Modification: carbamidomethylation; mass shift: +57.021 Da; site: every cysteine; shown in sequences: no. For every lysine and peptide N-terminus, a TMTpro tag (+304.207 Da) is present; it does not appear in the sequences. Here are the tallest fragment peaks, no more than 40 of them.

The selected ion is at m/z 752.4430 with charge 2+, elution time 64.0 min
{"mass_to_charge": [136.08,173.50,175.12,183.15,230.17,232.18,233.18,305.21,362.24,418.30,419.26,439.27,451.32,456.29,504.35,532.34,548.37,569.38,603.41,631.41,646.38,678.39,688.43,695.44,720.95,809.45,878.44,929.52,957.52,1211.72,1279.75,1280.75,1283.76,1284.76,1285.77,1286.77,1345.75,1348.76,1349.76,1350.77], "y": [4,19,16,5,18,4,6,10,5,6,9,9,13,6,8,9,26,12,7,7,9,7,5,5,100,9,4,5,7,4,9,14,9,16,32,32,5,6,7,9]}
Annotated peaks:
451.32  y1+ +K
548.37  y2+ +P
695.44  y3+ +F
419.26  b1+ +N
646.38  b4+ +GGL
809.45  b5+ +Y
136.08  imm(Y)
305.21  tag ion
Assignment: NGGLYFPK
How sure: 0.98
Mods: only the fixed ones
Elemental formula: C59[13C]14H112N12[15N]4O17
Mass error: -1.9 ppm
Intensity explained: 17%
Bonds covered: 5 of 7
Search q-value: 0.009
Neutral mass: 1502.871 Da
Order not fixed by the main ion series: G2-L4

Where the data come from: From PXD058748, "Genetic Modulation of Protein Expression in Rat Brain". The analysed material came from Rattus norvegicus. Recorded for this sample: material: whole brain. Protein digestion was performed with trypsin. How were the spectra acquired? On Orbitrap Fusion, using HCD.